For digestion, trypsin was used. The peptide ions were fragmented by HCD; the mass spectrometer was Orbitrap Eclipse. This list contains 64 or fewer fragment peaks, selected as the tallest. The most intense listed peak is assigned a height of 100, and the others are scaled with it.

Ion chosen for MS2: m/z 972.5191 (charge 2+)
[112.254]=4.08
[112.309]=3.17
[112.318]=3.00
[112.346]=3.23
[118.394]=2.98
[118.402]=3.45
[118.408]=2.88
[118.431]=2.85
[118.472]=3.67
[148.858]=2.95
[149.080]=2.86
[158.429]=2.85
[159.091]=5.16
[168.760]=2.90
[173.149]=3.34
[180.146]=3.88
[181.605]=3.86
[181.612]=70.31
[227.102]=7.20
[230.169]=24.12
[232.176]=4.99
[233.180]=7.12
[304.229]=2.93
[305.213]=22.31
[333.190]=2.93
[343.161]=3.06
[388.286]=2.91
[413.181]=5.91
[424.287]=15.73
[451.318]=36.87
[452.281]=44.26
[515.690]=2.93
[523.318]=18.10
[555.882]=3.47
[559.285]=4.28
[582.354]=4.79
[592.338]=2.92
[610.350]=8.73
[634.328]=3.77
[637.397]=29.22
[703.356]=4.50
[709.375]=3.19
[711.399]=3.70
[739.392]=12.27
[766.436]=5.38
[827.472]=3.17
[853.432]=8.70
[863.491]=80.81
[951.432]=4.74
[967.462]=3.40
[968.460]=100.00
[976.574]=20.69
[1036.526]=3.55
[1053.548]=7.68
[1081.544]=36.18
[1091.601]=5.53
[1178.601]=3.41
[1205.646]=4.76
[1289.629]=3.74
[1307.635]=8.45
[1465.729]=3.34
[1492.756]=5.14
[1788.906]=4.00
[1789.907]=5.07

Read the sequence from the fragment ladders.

The precursor at m/z 972.5191, charge 2+, has a neutral mass of 1943.024 Da.

y fragments, read from the C-terminus, starting with one water and one proton (19.018):
y1 451.318: +432.300 = K(+304.21)
y2 637.397: +186.079 = W
y3 766.436: +129.039 = E
y4 863.491: +97.055 = P
y5 976.574: +113.083 = L/I
y6 1091.601: +115.027 = D
y7 1205.646: +114.045 = N
y(n) 1492.756: +287.110 = a gap that fits T + W (order open)
From the end of the y ladder to the whole peptide (MH+): 451.27 = F with the terminal +304.21

b series from the N-terminal end, starting value H+ (1.007):
b1 452.281: +451.274 = F with the terminal +304.21
b2 523.318: +71.037 = A
b3 610.350: +87.032 = S
b4 739.392: +129.042 = E
b5 853.432: +114.040 = N
b6 968.460: +115.028 = D
b7 1081.544: +113.084 = L/I
b8 1178.601: +97.057 = P
b9 1307.635: +129.034 = E
What is left from the last b ion to MH+ less water: 618.39 = a gap that fits K(+304.21) + W (order open)

Peptide matched to the spectrum: (tmtpro)-FASENDLPEWK(tmtpro), computed mass 1943.029 Da. Telling L from I takes more than these masses.

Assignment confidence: 99%
Matched peaks:
968.460  b(6)+
863.491  y(4)+
452.281  b(1)+
451.318  y(1)+
1081.544  b(7)+
637.397  y(2)+
305.213  tag ion
976.574  y(5)+
523.318  b(2)+
424.287  a(1)+
739.392  b(4)+
610.350  b(3)+
853.432  b(5)+
1307.635  b(9)+
1053.548  a(7)+
227.102  int PE
413.181  int PEW
1091.601  y(6)+
766.436  y(3)+
159.091  W immonium
1492.756  y(10)+
582.354  a(3)+
1205.646  y(7)+
951.432  b(6)-NH3+
1289.629  b(9)-H2O+
711.399  a(4)+
1178.601  b(8)+
343.161  int NDL
592.338  b(3)-H2O+